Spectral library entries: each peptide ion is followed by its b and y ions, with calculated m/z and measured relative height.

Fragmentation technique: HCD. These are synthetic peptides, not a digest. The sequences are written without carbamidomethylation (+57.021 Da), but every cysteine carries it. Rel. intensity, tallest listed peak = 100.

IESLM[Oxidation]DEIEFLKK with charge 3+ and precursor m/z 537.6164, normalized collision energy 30
147.113 (11) y1
243.134 (32) b2
275.208 (13) y2
330.166 (4) b3
388.292 (7) y3
389.247 (5) y6^2+
443.250 (1) b4
453.768 (1) y7^2+
511.282 (1) y8^2+
535.360 (14) y4
584.800 (33) y9^2+
590.285 (3) b5
641.342 (17) y10^2+
664.403 (23) y5
684.858 (100) y11^2+
705.312 (6) b6
749.379 (50) y12^2+
777.487 (16) y6
834.355 (6) b7
906.529 (8) y7
1021.556 (20) y8
1168.592 (12) y9

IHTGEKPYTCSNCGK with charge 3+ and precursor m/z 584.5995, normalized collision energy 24
251.150 (34) b2
352.198 (5) b3
364.165 (1) y3
463.740 (2) b8^2+
514.264 (1) b9^2+
538.262 (1) b5
543.721 (6) y9^2+
565.240 (1) y5
607.768 (3) y10^2+
666.357 (2) b6
700.800 (14) y12^2+
725.271 (3) y6
751.324 (100) y13^2+
819.854 (3) y14^2+
826.318 (4) y7
1086.434 (7) y9

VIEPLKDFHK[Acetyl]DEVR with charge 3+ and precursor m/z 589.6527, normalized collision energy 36
175.119 (42) y1
213.160 (72) b2
274.187 (72) y2
342.202 (3) b3
403.230 (52) y3
413.214 (34) y6^2+
486.749 (28) y7^2+
518.257 (43) y4
544.262 (15) y8^2+
608.309 (73) y9^2+
664.852 (41) y10^2+
688.362 (89) y5
713.378 (82) y11^2+
777.899 (7) y12^2+
795.461 (3) b7
825.421 (63) y6
972.490 (74) y7
1087.517 (100) y8
1215.612 (34) y9
1328.696 (10) y10
1425.749 (3) y11

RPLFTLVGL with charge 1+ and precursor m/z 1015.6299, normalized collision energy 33
254.161 (75) b2
367.245 (16) b3
514.314 (23) b4
615.361 (24) b5
728.445 (23) b6
827.514 (30) b7
859.529 (20) y8
884.535 (100) b8